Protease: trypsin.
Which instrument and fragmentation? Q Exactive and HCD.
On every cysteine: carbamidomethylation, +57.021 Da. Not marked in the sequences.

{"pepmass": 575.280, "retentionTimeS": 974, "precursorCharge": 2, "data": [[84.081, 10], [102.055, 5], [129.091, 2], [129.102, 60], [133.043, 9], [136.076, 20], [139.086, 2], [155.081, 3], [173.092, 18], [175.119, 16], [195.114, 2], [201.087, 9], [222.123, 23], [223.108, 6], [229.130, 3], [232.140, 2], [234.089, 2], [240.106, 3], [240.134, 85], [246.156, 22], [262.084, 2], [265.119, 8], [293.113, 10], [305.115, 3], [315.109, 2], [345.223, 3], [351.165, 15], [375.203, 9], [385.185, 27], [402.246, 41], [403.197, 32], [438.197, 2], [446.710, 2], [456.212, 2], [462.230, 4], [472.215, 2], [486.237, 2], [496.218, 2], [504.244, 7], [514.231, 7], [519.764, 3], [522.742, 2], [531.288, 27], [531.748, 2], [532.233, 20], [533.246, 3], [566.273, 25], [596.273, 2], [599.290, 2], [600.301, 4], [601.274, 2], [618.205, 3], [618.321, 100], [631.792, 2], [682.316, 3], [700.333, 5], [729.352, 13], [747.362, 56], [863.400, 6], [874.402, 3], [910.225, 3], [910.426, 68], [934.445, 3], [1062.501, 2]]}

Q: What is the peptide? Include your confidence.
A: (pyro)-QKYESEGVAR
Reliability: 0.99

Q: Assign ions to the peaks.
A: 175.119 = y1, 246.156 = y2, 345.223 = y3, 402.246 = y4, 531.288 = y5, 618.321 = y6, 747.362 = y7, 910.426 = y8, 519.764 = y9^2+, 240.134 = b2, 403.197 = b3, 229.130 = y2-NH3, 729.352 = y7-H2O, 446.710 = y8-H2O^2+, 222.123 = b2-H2O, 223.108 = b2-NH3, 385.185 = b3-H2O, 514.231 = b4-H2O, 375.203 = a3, 566.273 = precursor-H2O^2+, 265.119 = int(YE-CO), 293.113 = int(YE), 84.081 = imm. K-NH3, 102.055 = imm. E, 136.076 = imm. Y

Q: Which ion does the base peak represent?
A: The identity of the m/z 618.321 peak is y6: the last 6 residues (SEGVAR), charge 1+.

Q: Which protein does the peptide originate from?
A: Myosin heavy chain, muscle (PSYICH_LOCUS1747, A0A9P0CBR1), residues 1370 to 1379.

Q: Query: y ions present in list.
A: y1, y2, y3, y4, y5, y6, y7, y8 and y9.

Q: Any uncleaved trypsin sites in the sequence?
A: 1: after K2.